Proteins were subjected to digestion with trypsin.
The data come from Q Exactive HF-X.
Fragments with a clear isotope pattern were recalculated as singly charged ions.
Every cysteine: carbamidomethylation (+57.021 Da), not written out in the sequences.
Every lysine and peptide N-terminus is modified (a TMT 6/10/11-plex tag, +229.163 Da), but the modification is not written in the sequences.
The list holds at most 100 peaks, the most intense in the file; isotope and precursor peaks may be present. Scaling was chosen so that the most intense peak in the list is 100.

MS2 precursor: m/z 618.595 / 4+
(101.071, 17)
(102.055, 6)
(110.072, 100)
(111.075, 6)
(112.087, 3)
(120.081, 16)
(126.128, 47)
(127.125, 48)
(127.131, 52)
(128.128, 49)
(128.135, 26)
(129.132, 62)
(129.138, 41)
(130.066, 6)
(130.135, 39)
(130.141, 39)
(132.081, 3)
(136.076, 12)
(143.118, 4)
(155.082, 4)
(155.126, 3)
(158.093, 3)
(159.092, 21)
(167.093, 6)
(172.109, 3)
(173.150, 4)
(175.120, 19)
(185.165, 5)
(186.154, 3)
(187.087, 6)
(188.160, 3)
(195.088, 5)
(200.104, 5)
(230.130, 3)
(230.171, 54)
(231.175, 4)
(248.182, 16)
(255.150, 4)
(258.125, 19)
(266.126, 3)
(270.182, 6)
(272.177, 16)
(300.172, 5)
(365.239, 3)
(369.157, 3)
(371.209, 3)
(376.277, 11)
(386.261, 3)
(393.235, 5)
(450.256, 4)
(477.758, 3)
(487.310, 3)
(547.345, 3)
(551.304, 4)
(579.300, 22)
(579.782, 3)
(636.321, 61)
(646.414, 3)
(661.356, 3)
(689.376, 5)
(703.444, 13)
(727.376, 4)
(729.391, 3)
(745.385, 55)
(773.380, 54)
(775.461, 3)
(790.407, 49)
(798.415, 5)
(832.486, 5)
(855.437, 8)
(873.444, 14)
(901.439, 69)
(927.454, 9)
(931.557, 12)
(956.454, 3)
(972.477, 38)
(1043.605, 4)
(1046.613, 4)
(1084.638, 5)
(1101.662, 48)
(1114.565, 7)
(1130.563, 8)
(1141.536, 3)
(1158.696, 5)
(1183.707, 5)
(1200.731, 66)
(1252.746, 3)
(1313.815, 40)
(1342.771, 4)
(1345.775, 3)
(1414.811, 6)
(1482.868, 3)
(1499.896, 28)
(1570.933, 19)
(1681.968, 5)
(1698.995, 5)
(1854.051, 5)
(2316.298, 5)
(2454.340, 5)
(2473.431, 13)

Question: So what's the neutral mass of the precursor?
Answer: M = (m/z − 1.00728) × 4 = 2470.351 Da.

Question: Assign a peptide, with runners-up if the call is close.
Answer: YGEGHQAWIVGIVEKGNR (confident)

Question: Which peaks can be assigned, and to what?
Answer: 101.071 immonium Q, 102.055 immonium E, 110.072 immonium H, 111.075 immonium H M+1, 112.087 immonium R-NH3, 126.128 tag reporter, 127.125 tag reporter, 127.131 tag reporter, 128.128 tag reporter, 128.135 tag reporter, 129.132 tag reporter, 129.138 tag reporter, 130.135 tag reporter, 130.141 tag reporter, 136.076 immonium Y, 158.093 y_1-NH3, 159.092 immonium W, 167.093 internal-GH-CO, 172.109 internal-QA-CO, 175.120 y_1, 195.088 internal-GH, 200.104 internal-QA, 230.130 internal-AW-CO, 230.171 whole tag, 231.175 whole tag M+1, 258.125 internal-AW, 266.126 internal-HQ, 270.182 internal-IVG, 272.177 internal-WI-CO, 300.172 internal-WI, 365.239 a_1, 371.209 internal-AWI, 393.235 b_1, 450.256 b_2, 487.310 internal-EK, 551.304 a_3, 579.300 b_3, 579.782 b_8 2+, 636.321 b_4, 703.444 y_4, 745.385 a_5, 773.380 b_5, 832.486 y_5, 873.444 a_6, 901.439 b_6, 931.557 y_6, 972.477 b_7, 1084.638 y_8-NH3, 1101.662 y_8, 1141.536 b_8-NH3, 1183.707 y_9-NH3, 1200.731 y_9, 1313.815 y_10, 1482.868 y_11-NH3, 1499.896 y_11, 1570.933 y_12, 1681.968 y_13-NH3, 1698.995 y_13

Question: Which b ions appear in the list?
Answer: b1, b2, b3, b4, b5, b6, b7 and b8.

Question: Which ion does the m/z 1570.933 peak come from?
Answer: At m/z 1570.933 the ion is y_12, which denotes the last 12 residues (AWIVGIVEKGNR), charge 1+.

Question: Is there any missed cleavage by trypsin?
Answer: Count: 1. Location: after K15.